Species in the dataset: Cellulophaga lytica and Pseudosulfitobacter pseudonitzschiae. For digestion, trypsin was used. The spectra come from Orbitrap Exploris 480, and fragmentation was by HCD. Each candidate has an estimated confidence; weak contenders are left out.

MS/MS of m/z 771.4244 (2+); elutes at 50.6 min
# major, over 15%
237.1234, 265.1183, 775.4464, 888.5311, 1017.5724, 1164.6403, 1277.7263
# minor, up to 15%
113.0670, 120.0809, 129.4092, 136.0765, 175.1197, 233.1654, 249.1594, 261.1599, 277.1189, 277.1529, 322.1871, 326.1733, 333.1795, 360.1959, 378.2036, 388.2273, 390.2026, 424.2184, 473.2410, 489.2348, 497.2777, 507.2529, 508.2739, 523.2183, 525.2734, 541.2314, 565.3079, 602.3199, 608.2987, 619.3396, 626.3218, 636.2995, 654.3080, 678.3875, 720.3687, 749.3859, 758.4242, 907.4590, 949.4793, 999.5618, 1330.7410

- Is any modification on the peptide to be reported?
  Modifications to report: none.

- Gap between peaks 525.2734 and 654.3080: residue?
  The gap is 129.0346, which matches glutamate (E), residue mass 129.0426.

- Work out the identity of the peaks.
  775.4464 → y7
1164.6403 → y10
265.1183 → b2
237.1234 → a2
888.5311 → y8
1017.5724 → y9
1277.7263 → y11
378.2036 → b3
390.2026 → int(IFE)
277.1189 → int(FE)
565.3079 → y5
636.2995 → b5-H2O
261.1599 → int(IF)
654.3080 → b5
233.1654 → int(IF-CO)
120.0809 → imm(F)
525.2734 → b4
758.4242 → y7-NH3
388.2273 → y7(2+)
136.0765 → imm(Y)
678.3875 → y6
749.3859 → b6-H2O
999.5618 → y9-H2O
175.1197 → y1
277.1529 → int(YI)
360.1959 → b3-H2O
626.3218 → a5
322.1871 → y2
497.2777 → a4
249.1594 → int(YI-CO)

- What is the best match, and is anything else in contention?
  TYIFELPIGSVFR, probability 99%

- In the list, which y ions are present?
  y1, y2, y5, y6, y7, y8, y9, y10 and y11.